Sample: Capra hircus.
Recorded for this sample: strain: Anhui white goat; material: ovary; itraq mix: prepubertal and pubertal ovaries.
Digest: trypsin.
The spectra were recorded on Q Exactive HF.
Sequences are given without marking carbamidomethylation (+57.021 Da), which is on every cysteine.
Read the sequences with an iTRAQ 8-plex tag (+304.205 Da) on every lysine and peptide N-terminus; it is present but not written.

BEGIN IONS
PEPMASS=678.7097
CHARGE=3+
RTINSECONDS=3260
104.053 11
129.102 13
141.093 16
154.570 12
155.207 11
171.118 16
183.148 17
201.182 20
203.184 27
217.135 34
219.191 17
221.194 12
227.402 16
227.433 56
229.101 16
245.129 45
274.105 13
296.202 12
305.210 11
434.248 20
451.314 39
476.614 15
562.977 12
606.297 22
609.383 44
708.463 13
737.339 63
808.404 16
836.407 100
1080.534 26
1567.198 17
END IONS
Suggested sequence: EDGMVPFVFVGTK (0.99)
Monoisotopic mass: 2033.1117 Da; Mass error: -2.2 ppm; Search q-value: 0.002; Protein: RNA-binding protein FXR1 (FXR1, A0A452EZC4); Protein positions: 329-341; Organism: Capra hircus; Measured neutral mass: 2033.107 Da; Residues the ladder does not order: D2-G3, P6-F7, V8-V10, G11-T12
Peak annotations:
- Imm-M, 104.053
- intact tag, 305.210
- b1, 434.248
- y1, 451.314
- b3, 606.297
- y3, 609.383
- b4, 737.339
- b5, 836.407
- b7, 1080.534